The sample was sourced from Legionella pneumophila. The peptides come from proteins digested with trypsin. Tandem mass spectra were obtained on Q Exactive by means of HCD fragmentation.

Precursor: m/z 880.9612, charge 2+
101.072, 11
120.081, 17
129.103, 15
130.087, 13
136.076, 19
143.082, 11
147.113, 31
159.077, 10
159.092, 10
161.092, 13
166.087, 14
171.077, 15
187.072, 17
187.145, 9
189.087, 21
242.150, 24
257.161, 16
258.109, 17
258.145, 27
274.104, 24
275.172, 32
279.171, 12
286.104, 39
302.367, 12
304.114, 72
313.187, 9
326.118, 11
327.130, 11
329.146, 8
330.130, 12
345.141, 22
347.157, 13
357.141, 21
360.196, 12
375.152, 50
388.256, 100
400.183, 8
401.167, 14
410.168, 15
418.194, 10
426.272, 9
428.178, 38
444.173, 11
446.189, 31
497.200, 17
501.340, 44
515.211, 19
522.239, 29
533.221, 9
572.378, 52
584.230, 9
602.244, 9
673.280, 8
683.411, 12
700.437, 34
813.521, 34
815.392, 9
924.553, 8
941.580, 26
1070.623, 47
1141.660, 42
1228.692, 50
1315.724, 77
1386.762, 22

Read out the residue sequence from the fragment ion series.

The neutral mass of the precursor (m/z 880.9612, 2+) is 1759.908 Da.

y series, C-terminal residue first, counted from water plus a proton (19.018):
y1 147.113: +128.095 = K
y2 275.172: +128.059 = Q
y3 388.256: +113.084 = L/I
y4 501.340: +113.084 = L/I
y5 572.378: +71.038 = A
y6 700.437: +128.059 = Q
y7 813.521: +113.084 = L/I
y8 941.580: +128.059 = Q
y9 1070.623: +129.043 = E
y10 1141.660: +71.037 = A
y11 1228.692: +87.032 = S
y12 1315.724: +87.032 = S
y13 1386.762: +71.038 = A
Delta (MH+ - last y): 374.15 = an unresolved gap

The b ladder begins at 1.007 (a proton) and is read from the N-terminus:
b2 189.087: +188.080 = a gap, perhaps G + M, or S + T
b3 304.114: +115.027 = D
b4 375.152: +71.038 = A
b5 446.189: +71.037 = A
b6 533.221: +87.032 = S

Result: [gap 188.080]DAASSAEQLQALLQK, incomplete where a mass is shown. L is written for L/I.

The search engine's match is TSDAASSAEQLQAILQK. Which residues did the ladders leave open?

188.080 = TS (calculated 188.080)
Whole peptide: calculated 1759.895 Da, measured 1759.908.

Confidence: 0.99
Ion assignments:
ion	m/z
imm(Q)	101.07
y1-H2O	129.10
y1-NH3	130.09
int. AA	143.08
y1	147.11
int. AS	159.08
a2	161.09
b2-H2O	171.08
int. DA	187.07
b2	189.09
int. QL	242.15
y2-H2O	257.16
int. EQ	258.11
y2-NH3	258.15
int. SDA	274.10
y2	275.17
b3-H2O	286.10
b3	304.11
int. LQA	313.19
int. AEQ	329.15
int. SDAA	345.14
a4	347.16
b4-H2O	357.14
b4	375.15
y3	388.26
a5	418.19
int. LQAI	426.27
b5-H2O	428.18
b5	446.19
y4	501.34
b6-H2O	515.21
b6	533.22
y5	572.38
b7-H2O	602.24
b8-H2O	673.28
y6-NH3	683.41
y6	700.44
y7	813.52
y8-NH3	924.55
y8	941.58
y9	1070.62
y10	1141.66
y11	1228.69
y12	1315.72
y13	1386.76